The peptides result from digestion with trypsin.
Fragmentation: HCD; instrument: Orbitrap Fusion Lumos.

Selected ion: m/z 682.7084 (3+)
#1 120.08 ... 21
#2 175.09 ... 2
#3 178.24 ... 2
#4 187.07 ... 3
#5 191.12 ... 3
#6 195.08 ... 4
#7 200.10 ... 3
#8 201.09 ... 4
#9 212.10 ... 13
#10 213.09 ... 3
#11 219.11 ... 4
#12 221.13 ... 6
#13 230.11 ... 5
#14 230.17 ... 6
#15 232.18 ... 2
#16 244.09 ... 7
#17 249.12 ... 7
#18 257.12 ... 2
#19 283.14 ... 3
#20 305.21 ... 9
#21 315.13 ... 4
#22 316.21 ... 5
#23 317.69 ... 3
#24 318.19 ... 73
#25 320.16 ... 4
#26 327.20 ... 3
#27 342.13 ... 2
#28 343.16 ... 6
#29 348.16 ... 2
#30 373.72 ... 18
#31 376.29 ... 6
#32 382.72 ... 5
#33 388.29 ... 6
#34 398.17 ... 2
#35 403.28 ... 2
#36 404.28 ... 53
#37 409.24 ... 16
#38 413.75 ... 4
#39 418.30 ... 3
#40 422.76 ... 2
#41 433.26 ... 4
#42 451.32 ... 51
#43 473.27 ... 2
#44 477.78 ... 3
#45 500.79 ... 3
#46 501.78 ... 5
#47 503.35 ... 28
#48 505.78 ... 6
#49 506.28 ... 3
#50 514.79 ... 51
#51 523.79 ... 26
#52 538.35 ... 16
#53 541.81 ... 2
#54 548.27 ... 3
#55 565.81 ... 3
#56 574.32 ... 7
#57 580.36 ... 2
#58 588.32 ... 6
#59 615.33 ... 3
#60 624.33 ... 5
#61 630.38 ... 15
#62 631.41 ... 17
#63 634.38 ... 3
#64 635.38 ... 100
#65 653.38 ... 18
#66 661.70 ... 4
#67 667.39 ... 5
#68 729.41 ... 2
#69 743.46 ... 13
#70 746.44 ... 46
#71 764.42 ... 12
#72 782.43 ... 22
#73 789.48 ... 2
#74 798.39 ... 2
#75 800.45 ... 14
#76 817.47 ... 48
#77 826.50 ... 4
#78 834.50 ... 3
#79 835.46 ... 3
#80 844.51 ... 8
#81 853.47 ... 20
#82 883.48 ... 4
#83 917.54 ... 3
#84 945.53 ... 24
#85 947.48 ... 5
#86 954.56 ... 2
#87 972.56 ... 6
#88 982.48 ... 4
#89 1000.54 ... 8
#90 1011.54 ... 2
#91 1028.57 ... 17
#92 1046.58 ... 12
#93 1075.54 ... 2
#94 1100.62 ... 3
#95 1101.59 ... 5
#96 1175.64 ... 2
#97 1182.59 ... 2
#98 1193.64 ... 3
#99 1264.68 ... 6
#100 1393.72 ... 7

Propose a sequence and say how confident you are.
#1 [+304.2071]-VVQDAQTFAEW[+15.9949]K[+304.2071] | 0.90

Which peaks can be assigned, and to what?
635.38 y2-H2O; 404.28 b1; 451.32 y1; 817.47 b5; 746.44 b4; 503.35 b2; 945.53 b6; 782.43 y3; 120.08 F immonium; 853.47 y4; 631.41 b3; 1028.57 b7-H2O; 800.45 b5-NH3; 212.10 int QT-H2O; 764.42 y3-H2O; 1046.58 b7; 305.21 tag ion; 1000.54 y5; 1393.72 b10; 249.12 int TF; 244.09 int QD; 221.13 int TF-CO; 343.16 int VQD; 1264.68 b9; 376.29 a1; 230.11 int QT; 1101.59 y6; 382.72 y3-H2O²⁺; 219.11 int FA; 320.16 int TFA; 315.13 int QDA; 201.09 int AE; 191.12 int FA-CO; 917.54 a6; 835.46 y4-H2O; 1193.64 b8; 615.33 y7²⁺; 187.07 int DA; 327.20 y2²⁺; 200.10 int AQ; 348.16 int FAE; 1175.64 b8-H2O; 789.48 a5; 729.41 b4-NH3